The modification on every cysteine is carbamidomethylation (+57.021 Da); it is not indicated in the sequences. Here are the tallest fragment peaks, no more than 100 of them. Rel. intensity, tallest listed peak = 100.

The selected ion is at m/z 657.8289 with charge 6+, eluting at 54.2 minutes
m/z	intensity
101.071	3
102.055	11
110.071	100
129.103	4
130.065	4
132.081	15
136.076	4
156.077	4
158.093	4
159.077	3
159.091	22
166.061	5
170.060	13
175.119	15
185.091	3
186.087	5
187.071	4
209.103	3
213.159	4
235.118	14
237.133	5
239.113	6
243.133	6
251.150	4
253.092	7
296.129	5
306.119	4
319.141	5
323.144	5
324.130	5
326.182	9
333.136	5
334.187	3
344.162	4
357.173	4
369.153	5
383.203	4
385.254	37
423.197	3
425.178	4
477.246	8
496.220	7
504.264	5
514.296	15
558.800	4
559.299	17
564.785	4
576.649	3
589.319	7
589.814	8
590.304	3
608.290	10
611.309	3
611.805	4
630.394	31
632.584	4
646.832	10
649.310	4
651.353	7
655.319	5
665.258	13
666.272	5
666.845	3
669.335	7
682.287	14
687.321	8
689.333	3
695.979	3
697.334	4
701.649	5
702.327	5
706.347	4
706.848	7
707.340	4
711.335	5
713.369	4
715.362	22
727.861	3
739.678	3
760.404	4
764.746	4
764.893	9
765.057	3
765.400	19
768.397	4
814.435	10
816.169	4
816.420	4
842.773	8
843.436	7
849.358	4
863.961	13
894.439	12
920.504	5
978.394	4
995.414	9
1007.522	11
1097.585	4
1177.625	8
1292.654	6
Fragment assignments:
102.055	immonium E
110.071	immonium H
158.093	y1-NH3
159.077	GE-CO internal
159.091	immonium W
175.119	y1
185.091	PS internal
186.087	NA internal
187.071	GE internal
209.103	AH internal
213.159	IV internal
235.118	HP internal
237.133	HV internal
239.113	TH internal
243.133	IE internal
251.150	HI internal
253.092	HN[+0.9840] internal
306.119	HGE-H2O internal
323.144	NAH internal
324.130	HGE internal
326.182	y5^2
334.187	PHV internal
357.173	IEN internal
383.203	y6^2
385.254	y3
423.197	HN[+0.9840]GI internal
425.178	THGE internal
477.246	y12^3
504.264	y8^2
514.296	y4
589.319	y10^2
646.832	y11^2
651.353	y5
682.287	b6
687.321	PHVSEH internal
701.649	b19^3
706.347	y12-H2O^2
706.848	y12-NH3^2
715.362	y12^2
764.746	y20^3
764.893	y13^2
765.400	y6
814.435	y14^2
842.773	y22^3
863.961	y15^2
894.439	y7
920.504	y16^2
995.414	b9
1007.522	y8
1177.625	y10
1292.654	y11
Hits: {"WATHGEPSEVNAHPHVSEHIVVVHN[+0.9840]GIIENHEPLR": "almost certain"}
Calculated monoisotopic mass: 3940.9357 Da
Precursor error: -1.5 ppm
Share of listed intensity explained: 65%
Neutral mass: 3940.930 Da
Residues whose order the peaks leave open: W1-E6, P7-E9, V10-H13, P14-H15, V16-H19, G26-I27, P33-L34

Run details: The peptides come from proteins digested with trypsin. The measurements used Q Exactive HF as the mass spectrometer and HCD for fragmentation.